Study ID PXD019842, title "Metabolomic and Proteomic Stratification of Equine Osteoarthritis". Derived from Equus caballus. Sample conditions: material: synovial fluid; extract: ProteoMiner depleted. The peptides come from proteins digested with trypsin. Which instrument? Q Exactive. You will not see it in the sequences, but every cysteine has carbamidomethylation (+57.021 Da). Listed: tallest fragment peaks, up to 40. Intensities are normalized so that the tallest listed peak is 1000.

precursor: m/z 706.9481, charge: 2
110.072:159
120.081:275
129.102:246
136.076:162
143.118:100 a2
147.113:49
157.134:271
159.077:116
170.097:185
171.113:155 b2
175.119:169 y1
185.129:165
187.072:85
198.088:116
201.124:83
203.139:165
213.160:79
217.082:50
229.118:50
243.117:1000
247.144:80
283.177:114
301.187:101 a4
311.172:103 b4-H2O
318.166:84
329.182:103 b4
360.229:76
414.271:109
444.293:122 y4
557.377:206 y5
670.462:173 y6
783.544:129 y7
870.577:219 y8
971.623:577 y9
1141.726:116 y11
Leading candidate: IGTGITSLILGVIR (confidence 99%)
Molecular formula: C64H117N17O18 | Calculated mass: 1411.8762 Da | Explained intensity: 38% | Backbone bonds with an ion: 10 of 13 | From protein: Resistin (RETN, F6W1S0) | Position in protein: 136-149 | Order not fixed by the main ion series: I1-G2, G11-I13